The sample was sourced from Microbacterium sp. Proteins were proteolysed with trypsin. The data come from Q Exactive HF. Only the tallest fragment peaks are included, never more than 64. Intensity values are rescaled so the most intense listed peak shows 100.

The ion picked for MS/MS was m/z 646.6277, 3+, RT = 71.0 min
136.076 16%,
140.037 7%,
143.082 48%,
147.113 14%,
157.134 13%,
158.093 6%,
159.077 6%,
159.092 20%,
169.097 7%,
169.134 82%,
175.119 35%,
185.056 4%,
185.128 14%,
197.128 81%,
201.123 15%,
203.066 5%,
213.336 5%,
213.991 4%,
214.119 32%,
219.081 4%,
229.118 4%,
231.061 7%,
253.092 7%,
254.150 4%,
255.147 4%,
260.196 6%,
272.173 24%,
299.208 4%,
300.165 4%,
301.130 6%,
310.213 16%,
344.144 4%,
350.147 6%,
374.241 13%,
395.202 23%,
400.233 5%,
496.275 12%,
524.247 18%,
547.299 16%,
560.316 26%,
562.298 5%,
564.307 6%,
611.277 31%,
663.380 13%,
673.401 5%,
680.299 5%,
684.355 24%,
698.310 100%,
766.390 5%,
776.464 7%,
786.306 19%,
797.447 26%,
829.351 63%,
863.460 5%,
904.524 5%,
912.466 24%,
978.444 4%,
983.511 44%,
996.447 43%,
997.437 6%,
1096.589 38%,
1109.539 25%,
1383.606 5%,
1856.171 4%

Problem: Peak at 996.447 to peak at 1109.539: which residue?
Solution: The gap comes to 113.092. The residue that fits is leucine or isoleucine (L/I), residue mass 113.084.

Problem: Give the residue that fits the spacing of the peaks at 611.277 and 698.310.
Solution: A gap of 87.033 fits serine (S), residue mass 87.032.

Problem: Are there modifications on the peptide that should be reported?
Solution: Nope.

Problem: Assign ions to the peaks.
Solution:
* 175.119 = y1 +R
* 395.202 = y3 +GY
* 524.247 = y4 +E
* 611.277 = y5 +S
* 698.310 = y6 +S
* 829.351 = y7 +M
* 562.298 = b5
* 766.390 = b7 +GF
* 996.447 = b9 +DD
* 1109.539 = b10 +L
* 158.093 = y1-NH3
* 680.299 = y6-H2O
* 978.444 = b9-H2O
* 344.144 = int DDL
* 350.147 = int PHD
* 136.076 = imm. Y

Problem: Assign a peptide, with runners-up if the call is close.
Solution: LPHDVGFDDLMSSEGYR
How sure: 99%

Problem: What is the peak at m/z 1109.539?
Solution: The m/z 1109.539 peak is b10, meaning the first 10 residues (LPHDVGFDDL), charge 1+.

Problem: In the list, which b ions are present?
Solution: b5, b7, b9 and b10.

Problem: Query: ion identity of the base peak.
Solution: The peak at m/z 698.310 is assigned to y6, which represents the last 6 residues (SSEGYR), charge 1+.

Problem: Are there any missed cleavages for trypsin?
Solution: Missed cleavages: none.